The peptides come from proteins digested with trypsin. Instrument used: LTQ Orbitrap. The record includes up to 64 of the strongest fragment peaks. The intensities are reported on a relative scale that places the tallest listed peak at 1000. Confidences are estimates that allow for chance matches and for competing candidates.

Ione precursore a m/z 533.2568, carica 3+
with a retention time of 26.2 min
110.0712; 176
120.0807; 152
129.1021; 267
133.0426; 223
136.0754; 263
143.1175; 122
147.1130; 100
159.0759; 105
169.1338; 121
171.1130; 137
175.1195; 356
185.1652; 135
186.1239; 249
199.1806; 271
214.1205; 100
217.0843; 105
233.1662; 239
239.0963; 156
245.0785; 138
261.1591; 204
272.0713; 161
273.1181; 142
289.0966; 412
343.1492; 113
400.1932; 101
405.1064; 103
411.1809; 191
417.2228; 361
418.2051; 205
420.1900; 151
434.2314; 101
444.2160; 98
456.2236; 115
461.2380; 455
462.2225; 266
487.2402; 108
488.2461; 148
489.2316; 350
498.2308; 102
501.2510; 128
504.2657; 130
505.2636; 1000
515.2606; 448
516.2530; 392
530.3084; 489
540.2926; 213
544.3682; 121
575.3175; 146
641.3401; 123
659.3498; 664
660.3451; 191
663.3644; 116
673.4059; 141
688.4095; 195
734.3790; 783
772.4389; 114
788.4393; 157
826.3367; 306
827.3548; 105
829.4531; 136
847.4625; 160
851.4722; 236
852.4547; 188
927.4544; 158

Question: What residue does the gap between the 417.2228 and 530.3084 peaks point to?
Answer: Here the gap is 113.0856, a match for leucine or isoleucine (L/I) with its residue mass of 113.0841.

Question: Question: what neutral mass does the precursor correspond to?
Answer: Subtract 1.00728 from the m/z and multiply the result by 3: 1596.749 Da.

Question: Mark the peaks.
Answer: {"Imm-H": 110.0712, "Imm-C(cam)": 133.0426, "y(1)": 175.1195, "y(3)-NH3": 400.1932, "b(3)": 411.1809, "y(3)": 417.2228, "y(4)": 530.3084, "y(5)-H2O": 641.3401, "y(5)": 659.3498, "y(6)": 772.4389, "b(7)": 826.3367, "y(7)": 829.4531}

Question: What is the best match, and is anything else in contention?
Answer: LC(cam)HPTC(cam)GLEINQR
Conf.: secure, 99%

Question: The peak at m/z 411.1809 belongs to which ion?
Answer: That's b(3) at m/z 411.1809, in other words the first 3 residues (LCH), charge 1+.

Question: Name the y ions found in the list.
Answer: y1, y3, y4, y5, y6 and y7.

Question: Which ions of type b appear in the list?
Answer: b3 and b7.

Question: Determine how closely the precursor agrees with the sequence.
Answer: m/z (calc) = 533.2573; error = -0.9 ppm.